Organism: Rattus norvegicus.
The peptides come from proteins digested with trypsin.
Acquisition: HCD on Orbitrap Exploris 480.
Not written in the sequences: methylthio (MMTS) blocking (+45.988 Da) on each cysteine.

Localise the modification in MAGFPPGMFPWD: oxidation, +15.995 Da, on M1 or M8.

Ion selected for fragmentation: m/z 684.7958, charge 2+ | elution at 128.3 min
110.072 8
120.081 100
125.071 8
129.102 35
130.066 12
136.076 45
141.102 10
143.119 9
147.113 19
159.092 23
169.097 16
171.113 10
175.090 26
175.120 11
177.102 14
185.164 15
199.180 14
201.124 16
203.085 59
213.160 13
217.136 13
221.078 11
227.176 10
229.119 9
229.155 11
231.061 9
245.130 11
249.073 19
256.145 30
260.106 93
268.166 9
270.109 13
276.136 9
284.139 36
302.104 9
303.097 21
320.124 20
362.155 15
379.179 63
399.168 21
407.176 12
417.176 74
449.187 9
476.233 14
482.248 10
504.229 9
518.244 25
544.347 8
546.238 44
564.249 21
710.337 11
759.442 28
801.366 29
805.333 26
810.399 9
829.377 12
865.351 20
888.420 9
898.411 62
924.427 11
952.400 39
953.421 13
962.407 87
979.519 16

M8 fits b2+ at 203.085, b3+ at 260.106 and y8+ at 962.407; the alternative, M1, fails to. Site assignment: M8 (MAGFPPGM(ox)FPWD).

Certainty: confident, 98%
Matched peaks:
- immonium F, 120.08
- b3+, 260.11
- y8+, 962.41
- y3+, 417.18
- a4+, 379.18
- y8-CH4SO+, 898.41
- b2+, 203.09
- y4-H2O+, 546.24
- b9+, 952.40
- int PW, 284.14
- int PW-CO, 256.15
- a2+, 175.09
- b8+, 805.33
- immonium W, 159.09
- y4+, 564.25
- y3-H2O+, 399.17
- y2+, 320.12
- y7+, 865.35
- a5+, 476.23
- int FP-CO, 217.14
- b4+, 407.18
- int FP, 245.13
- int AGF, 276.14
- b5+, 504.23
- int PGM(ox)F, 449.19